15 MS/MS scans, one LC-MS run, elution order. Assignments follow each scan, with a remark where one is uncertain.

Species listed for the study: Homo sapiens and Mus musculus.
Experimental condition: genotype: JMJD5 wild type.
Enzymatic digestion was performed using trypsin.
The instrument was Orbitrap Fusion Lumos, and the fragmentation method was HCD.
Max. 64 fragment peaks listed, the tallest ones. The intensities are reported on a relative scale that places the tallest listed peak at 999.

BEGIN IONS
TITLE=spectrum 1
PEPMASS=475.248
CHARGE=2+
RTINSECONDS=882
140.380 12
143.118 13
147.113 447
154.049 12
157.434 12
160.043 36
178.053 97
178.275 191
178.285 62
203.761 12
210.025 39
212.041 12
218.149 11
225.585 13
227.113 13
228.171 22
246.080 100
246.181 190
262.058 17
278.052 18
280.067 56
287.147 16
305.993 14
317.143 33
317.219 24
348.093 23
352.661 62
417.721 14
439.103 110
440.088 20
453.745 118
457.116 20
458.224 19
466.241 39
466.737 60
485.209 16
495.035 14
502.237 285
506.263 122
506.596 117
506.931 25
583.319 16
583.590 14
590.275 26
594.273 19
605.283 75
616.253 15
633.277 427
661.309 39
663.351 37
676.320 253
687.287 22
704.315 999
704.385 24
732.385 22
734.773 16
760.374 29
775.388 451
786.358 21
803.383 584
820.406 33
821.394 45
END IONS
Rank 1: (carb)-SRTNMAVK (85%)
Calculated monoisotopic mass: 948.4811 Da
Order not shown by the fragments: S1-R2, T3-N4
Annotation: y1 147.113 | y2-H2O 228.171 | y2 246.181 | b2 287.147 | b5 2+ 317.143 | y3 317.219 | b6 2+ 352.661 | prec-H2O 2+ 466.241 | prec-NH3 2+ 466.737 | b4-NH3 485.209 | b4 502.237 | a5 605.283 | b5-NH3 616.253 | b5 633.277 | y6 663.351 | a6 676.320 | b6-NH3 687.287 | b6 704.315 | a7 775.388 | b7-NH3 786.358 | b7 803.383

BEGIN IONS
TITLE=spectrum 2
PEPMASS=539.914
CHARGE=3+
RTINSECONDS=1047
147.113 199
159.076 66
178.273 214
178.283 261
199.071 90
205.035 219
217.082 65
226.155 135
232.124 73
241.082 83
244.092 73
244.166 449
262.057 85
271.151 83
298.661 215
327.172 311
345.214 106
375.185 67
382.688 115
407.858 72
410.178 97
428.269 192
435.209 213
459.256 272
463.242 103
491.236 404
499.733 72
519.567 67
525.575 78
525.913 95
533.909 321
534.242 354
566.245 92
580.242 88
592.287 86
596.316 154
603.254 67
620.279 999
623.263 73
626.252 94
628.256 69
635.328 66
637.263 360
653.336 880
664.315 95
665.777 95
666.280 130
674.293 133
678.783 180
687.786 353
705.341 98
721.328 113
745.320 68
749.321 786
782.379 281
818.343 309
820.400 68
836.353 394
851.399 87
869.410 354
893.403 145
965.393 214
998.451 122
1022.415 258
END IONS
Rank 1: (carb)-ARGYEESEGHNTPK (85%)
Calculated monoisotopic mass: 1616.7179 Da
Order not shown by the fragments: A1-R2, G3-Y4
Annotation: y1 147.113 | int ES-H2O 199.071 | int ES 217.082 | y2-H2O 226.155 | y2 244.166 | b2 271.151 | y5 2+ 298.661 | y6 2+ 327.172 | y3 345.214 | y7-H2O 2+ 382.688 | int GHNT 410.178 | y8 2+ 435.209 | y4 459.256 | a4 463.242 | b4 491.236 | y9 2+ 499.733 | prec-H2O 3+ 533.909 | prec-NH3 3+ 534.242 | b10 2+ 580.242 | a5 592.287 | y5 596.316 | b5-NH3 603.254 | b5 620.279 | b11-H2O 2+ 628.256 | y6-H2O 635.328 | b11 2+ 637.263 | y6 653.336 | y12-NH3 2+ 665.777 | y12-NH3 2+ isotope 666.280 | y12 2+ 674.293 | b12-H2O 2+ 678.783 | b12 2+ 687.786 | a6 721.328 | b6 749.321 | y7 782.379 | b7-H2O 818.343 | b7 836.353 | y8-H2O 851.399 | y8 869.410 | b8 965.393 | y9 998.451 | b9 1022.415

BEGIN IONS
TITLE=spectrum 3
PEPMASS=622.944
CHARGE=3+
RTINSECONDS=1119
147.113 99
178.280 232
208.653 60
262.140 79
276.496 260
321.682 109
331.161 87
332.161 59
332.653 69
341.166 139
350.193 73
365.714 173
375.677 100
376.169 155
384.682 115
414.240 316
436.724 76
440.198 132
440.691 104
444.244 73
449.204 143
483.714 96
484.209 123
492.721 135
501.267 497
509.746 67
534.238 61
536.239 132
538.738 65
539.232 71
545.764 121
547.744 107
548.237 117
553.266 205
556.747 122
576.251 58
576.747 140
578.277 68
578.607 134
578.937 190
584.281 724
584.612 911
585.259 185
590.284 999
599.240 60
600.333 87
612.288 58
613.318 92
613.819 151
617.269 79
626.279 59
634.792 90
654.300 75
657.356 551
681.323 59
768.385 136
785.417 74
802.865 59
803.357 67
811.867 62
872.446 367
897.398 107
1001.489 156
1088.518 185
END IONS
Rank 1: QMRHQSESQGVGLS(ph)DK (98%)
Calculated monoisotopic mass: 1865.8091 Da
Order not shown by the fragments: Q1-H4, G12-S14
Annotation: y1 147.113 | y2 262.140 | y3-H3PO4 331.161 | b5-H2O 2+ 332.161 | b5-NH3 2+ 332.653 | b5 2+ 341.166 | b6-H2O 2+ 375.677 | b6-NH3 2+ 376.169 | b6 2+ 384.682 | y9-H3PO4 2+ 436.724 | b7-H2O 2+ 440.198 | b7-NH3 2+ 440.691 | y4-H3PO4 444.244 | b7 2+ 449.204 | b8-H2O 2+ 483.714 | b8-NH3 2+ 484.209 | b8 2+ 492.721 | y5-H3PO4 501.267 | b4-NH3 536.239 | b9-H2O 2+ 547.744 | b9-NH3 2+ 548.237 | b4 553.266 | b9 2+ 556.747 | b10-H2O 2+ 576.251 | b10-NH3 2+ 576.747 | b10 2+ 585.259 | prec-H3PO4 3+ 590.284 | y5 599.240 | y6-H3PO4 600.333 | prec-NH3 3+ 617.269 | b11-NH3 2+ 626.279 | b11 2+ 634.792 | b12-H2O 2+ 654.300 | y7-H3PO4 657.356 | b5 681.323 | y8-H3PO4 785.417 | b15-H3PO4 2+ 811.867 | y9-H3PO4 872.446 | b7 897.398 | y10-H3PO4 1001.489 | y11-H3PO4 1088.518

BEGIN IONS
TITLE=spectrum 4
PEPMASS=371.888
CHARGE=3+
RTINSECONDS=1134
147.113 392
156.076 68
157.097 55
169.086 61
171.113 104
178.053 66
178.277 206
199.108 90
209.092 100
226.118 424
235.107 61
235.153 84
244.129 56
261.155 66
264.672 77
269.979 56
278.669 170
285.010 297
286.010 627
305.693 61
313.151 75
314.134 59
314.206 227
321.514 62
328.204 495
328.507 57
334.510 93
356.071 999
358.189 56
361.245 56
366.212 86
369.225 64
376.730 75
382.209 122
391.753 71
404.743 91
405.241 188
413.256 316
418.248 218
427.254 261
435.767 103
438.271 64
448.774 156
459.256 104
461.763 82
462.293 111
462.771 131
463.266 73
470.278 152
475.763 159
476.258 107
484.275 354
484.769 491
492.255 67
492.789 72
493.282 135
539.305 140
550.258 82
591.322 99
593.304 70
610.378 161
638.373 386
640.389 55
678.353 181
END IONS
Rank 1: (carb)-RLRSVPTNK (85%)
Calculated monoisotopic mass: 1112.6414 Da
Order not shown by the fragments: R1-R3
Annotation: y1 147.113 | b3 2+ 235.153 | y2-NH3 244.129 | y2 261.155 | b4 2+ 278.669 | int PTN 313.151 | b5 2+ 328.204 | prec-NH3 3+ 366.212 | b6 2+ 376.730 | b7-H2O 2+ 418.248 | b7 2+ 427.254 | y4 459.256 | b8-NH3 2+ 475.763 | b8 2+ 484.275 | b4-NH3 539.305 | b5-NH3 638.373

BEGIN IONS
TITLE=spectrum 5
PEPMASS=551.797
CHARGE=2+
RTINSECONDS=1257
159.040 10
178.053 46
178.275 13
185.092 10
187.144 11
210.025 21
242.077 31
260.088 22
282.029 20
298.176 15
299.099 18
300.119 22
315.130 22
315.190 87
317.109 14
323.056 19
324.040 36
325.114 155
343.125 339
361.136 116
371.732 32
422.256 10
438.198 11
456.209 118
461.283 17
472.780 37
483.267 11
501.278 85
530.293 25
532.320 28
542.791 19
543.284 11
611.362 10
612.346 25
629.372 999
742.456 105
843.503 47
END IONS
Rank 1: (carb)-DTTLPASARK (90%)
Calculated monoisotopic mass: 1101.5778 Da
Order not shown by the fragments: S7-K10
Annotation: b1 159.040 | b2-H2O 242.077 | b2 260.088 | y6 2+ 315.190 | b3-H2O 343.125 | b3 361.136 | y7 2+ 371.732 | y8 2+ 422.256 | b4-H2O 456.209 | y4 461.283 | y9 2+ 472.780 | int PASAR 483.267 | y5 532.320 | prec-H2O 2+ 542.791 | prec-NH3 2+ 543.284 | y6-H2O 611.362 | y6-NH3 612.346 | y6 629.372 | y7 742.456 | y8 843.503

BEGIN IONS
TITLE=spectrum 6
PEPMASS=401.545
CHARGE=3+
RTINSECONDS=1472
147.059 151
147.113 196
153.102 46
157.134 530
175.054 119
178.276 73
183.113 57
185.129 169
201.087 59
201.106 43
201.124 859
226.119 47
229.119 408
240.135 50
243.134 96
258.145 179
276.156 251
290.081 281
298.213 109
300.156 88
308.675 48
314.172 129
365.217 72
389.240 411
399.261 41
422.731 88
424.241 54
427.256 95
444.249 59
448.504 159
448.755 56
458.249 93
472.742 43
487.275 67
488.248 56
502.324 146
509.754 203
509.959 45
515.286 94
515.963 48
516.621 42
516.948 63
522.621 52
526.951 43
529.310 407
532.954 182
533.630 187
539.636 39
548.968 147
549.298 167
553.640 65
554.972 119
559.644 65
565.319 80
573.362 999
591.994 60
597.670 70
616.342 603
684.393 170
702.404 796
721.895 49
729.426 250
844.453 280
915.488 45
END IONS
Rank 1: ALCADLSPREK (99%)
Calculated monoisotopic mass: 1201.6125 Da
Order not shown by the fragments: A1-L2, P8-R9
Annotation: y1 147.113 | a2 157.134 | b2 185.129 | y2-H2O 258.145 | y2 276.156 | int CAD 290.081 | int ADL 300.156 | y5 2+ 308.675 | y6 2+ 365.217 | y7 2+ 422.731 | y8 2+ 458.249 | y9 2+ 509.754 | y4 529.310 | y5 616.342 | y6 729.426 | y7 844.453 | y8 915.488

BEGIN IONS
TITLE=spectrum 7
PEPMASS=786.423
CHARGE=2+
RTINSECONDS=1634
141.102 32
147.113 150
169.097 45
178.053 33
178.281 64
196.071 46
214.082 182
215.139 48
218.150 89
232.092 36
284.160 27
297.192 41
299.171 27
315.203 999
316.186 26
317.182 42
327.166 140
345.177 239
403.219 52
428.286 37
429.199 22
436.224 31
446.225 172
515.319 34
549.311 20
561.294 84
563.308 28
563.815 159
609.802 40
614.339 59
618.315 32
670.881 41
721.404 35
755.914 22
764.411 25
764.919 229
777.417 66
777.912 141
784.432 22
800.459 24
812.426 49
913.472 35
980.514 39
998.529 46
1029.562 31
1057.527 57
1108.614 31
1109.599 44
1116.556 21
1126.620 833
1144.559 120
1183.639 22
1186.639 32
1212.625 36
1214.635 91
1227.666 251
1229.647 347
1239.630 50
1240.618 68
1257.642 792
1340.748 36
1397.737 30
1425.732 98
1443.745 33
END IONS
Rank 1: (carb)-STLTPTQRESIPAK (90%)
Calculated monoisotopic mass: 1570.8315 Da
Order not shown by the fragments: T6-Q7, R8-E9
Annotation: int PA-CO 141.102 | y1 147.113 | int PA 169.097 | b2-H2O 214.082 | int TL 215.139 | y2 218.150 | b2 232.092 | y3-H2O 297.192 | y3 315.203 | int TLT 316.186 | a3 317.182 | b3-H2O 327.166 | b3 345.177 | y4 428.286 | b4 446.225 | y5 515.319 | y10 2+ 563.815 | y11 2+ 614.339 | y12 2+ 670.881 | y13 2+ 721.404 | prec-H2O 2+ 777.417 | prec-NH3 2+ 777.912 | y7 800.459 | y9 1029.562 | b9 1057.527 | y10-H2O 1108.614 | y10-NH3 1109.599 | y10 1126.620 | b10 1144.559 | y11 1227.666 | a11 1229.647 | b11-H2O 1239.630 | b11-NH3 1240.618 | b11 1257.642 | y12 1340.748 | a13 1397.737 | b13 1425.732

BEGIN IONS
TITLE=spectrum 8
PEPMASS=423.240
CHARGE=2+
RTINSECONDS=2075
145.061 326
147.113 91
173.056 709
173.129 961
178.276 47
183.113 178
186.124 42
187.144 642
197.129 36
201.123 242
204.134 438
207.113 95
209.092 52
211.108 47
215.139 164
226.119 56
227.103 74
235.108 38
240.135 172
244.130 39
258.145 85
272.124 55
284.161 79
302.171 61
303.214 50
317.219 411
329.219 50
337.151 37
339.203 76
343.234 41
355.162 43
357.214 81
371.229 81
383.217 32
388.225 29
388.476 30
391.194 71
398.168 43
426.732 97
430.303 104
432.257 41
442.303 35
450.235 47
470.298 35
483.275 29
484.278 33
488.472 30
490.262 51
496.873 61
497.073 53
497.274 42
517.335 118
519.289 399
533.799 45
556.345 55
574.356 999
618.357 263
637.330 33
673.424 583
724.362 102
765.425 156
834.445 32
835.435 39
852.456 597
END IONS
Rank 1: (carb)-EVGSIIGK (90%)
Calculated monoisotopic mass: 844.4654 Da
Order not shown by the fragments: none
Annotation: a1 145.061 | y1 147.113 | b1 173.056 | int SI-CO 173.129 | int SI-H2O 183.113 | y2-H2O 186.124 | int SI 201.123 | y2 204.134 | int GSI-H2O 240.135 | a2 244.130 | int GSI 258.145 | b2 272.124 | y3 317.219 | int VGSI 357.214 | int GSII 371.229 | b4-H2O 398.168 | y4 430.303 | y5 517.335 | y6-H2O 556.345 | y6 574.356 | y7 673.424

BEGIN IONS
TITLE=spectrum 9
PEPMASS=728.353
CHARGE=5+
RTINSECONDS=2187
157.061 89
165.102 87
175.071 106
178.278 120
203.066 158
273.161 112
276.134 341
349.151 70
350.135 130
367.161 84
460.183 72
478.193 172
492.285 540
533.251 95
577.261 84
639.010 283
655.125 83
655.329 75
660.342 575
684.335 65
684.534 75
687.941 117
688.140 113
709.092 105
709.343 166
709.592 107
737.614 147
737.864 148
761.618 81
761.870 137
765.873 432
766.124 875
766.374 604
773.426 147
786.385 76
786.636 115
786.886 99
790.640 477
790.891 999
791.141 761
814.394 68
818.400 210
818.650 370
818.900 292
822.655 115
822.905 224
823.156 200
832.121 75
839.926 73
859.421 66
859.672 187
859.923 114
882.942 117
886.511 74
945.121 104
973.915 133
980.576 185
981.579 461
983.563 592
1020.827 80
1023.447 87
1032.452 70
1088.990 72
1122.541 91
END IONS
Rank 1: SDFQVNLNNASRSQSSHSYDDSTLPLIDRNQK selected as M+1 (90%)
Calculated monoisotopic mass: 3635.7200 Da
Order not shown by the fragments: S1-D2, N6-L7, N8-H17, S18-L24, R29-K32
Annotation: a2 175.071 | b2 203.066 | y4 2+ 273.161 | b3 350.135 | b4-H2O 460.183 | b4 478.193 | y8 2+ 492.285 | b5 577.261 | y5 660.342 | y6 773.426 | b7-H2O 786.385 | y15 2+ 882.942 | y7 886.511 | y25 3+ 945.121 | y8 983.563 | y27 3+ 1020.827

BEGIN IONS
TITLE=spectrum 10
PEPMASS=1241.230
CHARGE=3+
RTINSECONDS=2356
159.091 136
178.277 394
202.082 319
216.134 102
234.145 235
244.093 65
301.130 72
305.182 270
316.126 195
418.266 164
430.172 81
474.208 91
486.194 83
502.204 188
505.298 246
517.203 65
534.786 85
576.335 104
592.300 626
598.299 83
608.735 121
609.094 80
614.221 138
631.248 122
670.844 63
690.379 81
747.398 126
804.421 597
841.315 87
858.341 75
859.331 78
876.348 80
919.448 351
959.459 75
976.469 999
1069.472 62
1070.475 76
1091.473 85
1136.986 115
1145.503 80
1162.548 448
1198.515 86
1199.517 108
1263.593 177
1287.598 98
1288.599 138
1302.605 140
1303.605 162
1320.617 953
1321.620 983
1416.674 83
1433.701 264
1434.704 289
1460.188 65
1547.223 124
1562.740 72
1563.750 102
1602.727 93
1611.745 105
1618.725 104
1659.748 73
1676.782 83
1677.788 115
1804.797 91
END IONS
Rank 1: NSNWESSASKPVSGWGEGGQNEIGTWGN(deam)GGNASLASK (99%)
Calculated monoisotopic mass: 3720.6677 Da
Order not shown by the fragments: N1-S2, S6-A8, S9-K10, P11-V12, S13-Q20, S36-K37
Annotation: immonium W 159.091 | b2 202.082 | y2-H2O 216.134 | y2 234.145 | int NE 244.093 | int NW 301.130 | y3 305.182 | b3 316.126 | y4 418.266 | int NWE 430.172 | a4 474.208 | b4 502.204 | y5 505.298 | int SNWE 517.203 | y6 576.335 | b5-NH3 614.221 | b5 631.248 | y7 690.379 | y8 747.398 | y9 804.421 | b8-H2O 858.341 | b8 876.348 | y10 919.448 | y11 976.469 | b10 1091.473 | y12 1162.548 | y13 1263.593 | b12 1287.598 | b12 isotope 1288.599 | y14-H2O 1302.605 | y14-H2O isotope 1303.605 | y14 1320.617 | y14 isotope 1321.620 | y15-NH3 1416.674 | y15 1433.701 | y15 isotope 1434.704 | y16 1562.740 | y16 isotope 1563.750 | y17-NH3 1659.748 | y17 1676.782 | y17 isotope 1677.788

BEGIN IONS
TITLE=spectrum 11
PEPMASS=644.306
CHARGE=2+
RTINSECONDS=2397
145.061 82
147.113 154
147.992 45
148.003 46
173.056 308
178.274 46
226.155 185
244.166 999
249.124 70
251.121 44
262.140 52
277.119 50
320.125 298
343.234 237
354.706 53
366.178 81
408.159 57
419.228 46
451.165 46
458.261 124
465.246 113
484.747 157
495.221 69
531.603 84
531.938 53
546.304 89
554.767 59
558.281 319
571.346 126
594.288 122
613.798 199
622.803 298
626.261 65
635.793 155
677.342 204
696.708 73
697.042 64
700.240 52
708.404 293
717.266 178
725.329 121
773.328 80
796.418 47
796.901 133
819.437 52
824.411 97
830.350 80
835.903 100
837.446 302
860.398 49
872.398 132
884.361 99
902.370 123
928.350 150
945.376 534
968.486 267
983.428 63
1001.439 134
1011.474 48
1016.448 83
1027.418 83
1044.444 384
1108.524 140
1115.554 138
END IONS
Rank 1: (carb)-EFMEHIDVPK (90%)
Calculated monoisotopic mass: 1286.5965 Da
Order not shown by the fragments: none
Annotation: a1 145.061 | y1 147.113 | b1 173.056 | y2-H2O 226.155 | y2 244.166 | b2 320.125 | y3 343.234 | y6 2+ 354.706 | int HID 366.178 | int FME 408.159 | y7 2+ 419.228 | b3 451.165 | y4 458.261 | int HIDV 465.246 | y8 2+ 484.747 | int EHID 495.221 | y9 2+ 558.281 | y5 571.346 | prec-NH3 2+ 635.793 | y6 708.404 | b5 717.266 | y7-H2O 819.437 | b6 830.350 | y7 837.446 | b7 945.376 | y8 968.486 | a8 1016.448 | b8 1044.444 | y9 1115.554

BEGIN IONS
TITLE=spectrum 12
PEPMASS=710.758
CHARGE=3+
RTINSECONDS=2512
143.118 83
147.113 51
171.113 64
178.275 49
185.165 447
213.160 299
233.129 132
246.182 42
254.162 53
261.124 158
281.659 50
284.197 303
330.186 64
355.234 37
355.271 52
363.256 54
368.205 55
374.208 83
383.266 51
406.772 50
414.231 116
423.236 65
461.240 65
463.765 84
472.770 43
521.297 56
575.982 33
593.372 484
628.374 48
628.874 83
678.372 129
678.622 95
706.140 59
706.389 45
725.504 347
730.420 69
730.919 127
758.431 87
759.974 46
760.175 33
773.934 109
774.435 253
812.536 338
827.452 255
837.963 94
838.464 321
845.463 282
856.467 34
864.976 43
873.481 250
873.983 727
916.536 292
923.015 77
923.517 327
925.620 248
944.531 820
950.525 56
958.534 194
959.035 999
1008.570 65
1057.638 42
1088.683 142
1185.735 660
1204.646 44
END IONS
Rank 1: RPNPPPVSVPYLSPLVLRK selected as M+1 (99%)
Calculated monoisotopic mass: 2128.2521 Da
Order not shown by the fragments: R1-P2, P14-R18
Annotation: y1 147.113 | int LV-CO 185.165 | int LV 213.160 | b4 2+ 233.129 | b2 254.162 | int PY 261.124 | b5 2+ 281.659 | b6 2+ 330.186 | y6 2+ 363.256 | b3 368.205 | int PYL 374.208 | y7 2+ 406.772 | b8-H2O 2+ 414.231 | b8 2+ 423.236 | int PYLS 461.240 | b9-H2O 2+ 463.765 | b9 2+ 472.770 | b10 2+ 521.297 | y10 2+ 593.372 | y6 725.504 | b7 758.431 | y7 812.536 | b8-H2O 827.452 | b8 845.463 | a9 916.536 | y8 925.620 | b9 944.531 | y9 1088.683 | y10 1185.735 | b11 1204.646

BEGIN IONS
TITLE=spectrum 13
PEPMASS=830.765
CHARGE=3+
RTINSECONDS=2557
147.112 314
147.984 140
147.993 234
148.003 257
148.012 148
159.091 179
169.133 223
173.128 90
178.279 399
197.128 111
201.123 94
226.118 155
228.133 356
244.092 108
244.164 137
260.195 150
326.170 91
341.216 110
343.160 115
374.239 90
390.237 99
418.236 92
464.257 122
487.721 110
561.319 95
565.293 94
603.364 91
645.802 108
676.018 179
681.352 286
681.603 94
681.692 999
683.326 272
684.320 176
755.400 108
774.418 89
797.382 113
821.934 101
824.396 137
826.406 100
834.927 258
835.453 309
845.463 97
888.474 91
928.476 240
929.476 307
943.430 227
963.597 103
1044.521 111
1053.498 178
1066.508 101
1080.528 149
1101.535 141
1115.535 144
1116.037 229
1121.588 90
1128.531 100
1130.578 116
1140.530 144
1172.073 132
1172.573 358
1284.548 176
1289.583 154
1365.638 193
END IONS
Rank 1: SEWAQRANPEDLEFIRSTVLK selected as M+1 (75%)
Annotation: y1 147.112 | immonium W 159.091 | y2 260.195 | y10 2+ 603.364 | y14-H2O 2+ 821.934 | b8 943.430 | y8 963.597 | b19 2+ 1115.535 | b19 2+ isotope 1116.037 | b20 2+ 1172.073 | b20 2+ isotope 1172.573 | b11 1284.548

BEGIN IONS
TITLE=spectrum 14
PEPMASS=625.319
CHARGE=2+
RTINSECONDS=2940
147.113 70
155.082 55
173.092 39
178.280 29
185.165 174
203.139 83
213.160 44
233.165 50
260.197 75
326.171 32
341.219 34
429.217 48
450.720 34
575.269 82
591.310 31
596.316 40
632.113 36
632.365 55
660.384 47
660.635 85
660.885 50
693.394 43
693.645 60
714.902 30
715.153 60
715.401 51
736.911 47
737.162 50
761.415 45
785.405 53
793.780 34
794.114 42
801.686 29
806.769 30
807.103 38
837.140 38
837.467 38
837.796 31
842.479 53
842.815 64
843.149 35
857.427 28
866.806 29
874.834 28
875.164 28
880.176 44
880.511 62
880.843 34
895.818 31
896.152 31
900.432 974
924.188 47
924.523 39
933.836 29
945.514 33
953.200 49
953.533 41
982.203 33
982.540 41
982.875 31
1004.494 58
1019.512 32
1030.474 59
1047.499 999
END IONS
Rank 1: (carb)-GGFNRPLDFIA (85%)
Calculated monoisotopic mass: 1248.6251 Da
Order not shown by the fragments: G1-F3, N4-R5, P6-L7, I10-A11
Annotation: y2 203.139 | int PLD 326.171 | b8 2+ 450.720 | b5 575.269 | b7 785.405 | b8 900.432 | y8 945.514 | a9 1019.512 | b9-NH3 1030.474 | b9 1047.499

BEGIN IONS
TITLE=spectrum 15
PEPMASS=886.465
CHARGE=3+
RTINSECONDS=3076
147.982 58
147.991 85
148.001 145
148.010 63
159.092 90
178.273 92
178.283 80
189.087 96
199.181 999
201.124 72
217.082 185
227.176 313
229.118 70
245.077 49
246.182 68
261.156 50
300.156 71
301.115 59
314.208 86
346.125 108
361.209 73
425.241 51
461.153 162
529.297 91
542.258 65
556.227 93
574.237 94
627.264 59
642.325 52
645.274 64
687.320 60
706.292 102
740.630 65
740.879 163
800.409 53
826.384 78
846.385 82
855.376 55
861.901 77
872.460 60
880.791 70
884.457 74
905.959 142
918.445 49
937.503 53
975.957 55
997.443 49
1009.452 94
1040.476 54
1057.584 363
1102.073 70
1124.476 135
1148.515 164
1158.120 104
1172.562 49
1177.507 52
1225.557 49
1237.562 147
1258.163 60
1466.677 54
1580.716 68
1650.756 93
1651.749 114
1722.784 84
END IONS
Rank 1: QNTPLETPVGYTWIPMLQN(deam)GRLK (30%) / QNTPLETPVGYTWIPMLQ(deam)NGRLK (5%)
Too few site-determining ions to place the modification firmly.
Annotation for the leading candidate: immonium W 159.092 | y9 2+ 529.297 | prec-NH3 3+ 880.791 | y16 2+ 937.503 | y9 1057.584